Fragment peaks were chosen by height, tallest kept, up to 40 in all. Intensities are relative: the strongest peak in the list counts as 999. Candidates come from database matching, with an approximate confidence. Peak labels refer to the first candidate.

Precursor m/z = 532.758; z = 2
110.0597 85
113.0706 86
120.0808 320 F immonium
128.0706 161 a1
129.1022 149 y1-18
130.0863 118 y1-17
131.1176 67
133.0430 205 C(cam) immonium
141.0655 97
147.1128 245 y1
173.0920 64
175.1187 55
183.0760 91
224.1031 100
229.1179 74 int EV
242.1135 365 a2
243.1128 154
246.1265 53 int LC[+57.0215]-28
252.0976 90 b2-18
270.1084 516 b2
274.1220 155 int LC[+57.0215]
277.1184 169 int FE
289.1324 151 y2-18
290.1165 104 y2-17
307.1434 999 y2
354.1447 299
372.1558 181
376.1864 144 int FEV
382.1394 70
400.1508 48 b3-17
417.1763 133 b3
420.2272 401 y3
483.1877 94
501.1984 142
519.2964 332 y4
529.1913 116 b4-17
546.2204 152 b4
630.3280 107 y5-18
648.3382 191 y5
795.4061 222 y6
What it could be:
* [+26.0157]-ENFEVLC[+57.0215]K 0.90
Mods: an acetaldehyde adduct on the N-terminus and carbamidomethylation on C7 | Calculated mass: 1063.5008 Da | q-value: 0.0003 | Protein: Serotransferrin (TF, Q29443) | Protein positions: 583-590 | Neutral mass: 1063.501 Da

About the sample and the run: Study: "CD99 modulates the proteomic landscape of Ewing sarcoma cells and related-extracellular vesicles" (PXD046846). Species: Homo sapiens. Experimental condition: strain: TC-71; material: extracellular vesicles from cell culture medium; health: Ewing sarcoma; medium: IMDM with 10% vesicle-depleted fetal bovine serum; time: 24 h conditioning; extract: RIPA lysate, tryptic digest. Digestion protease: trypsin. The instrument in this experiment was Q Exactive.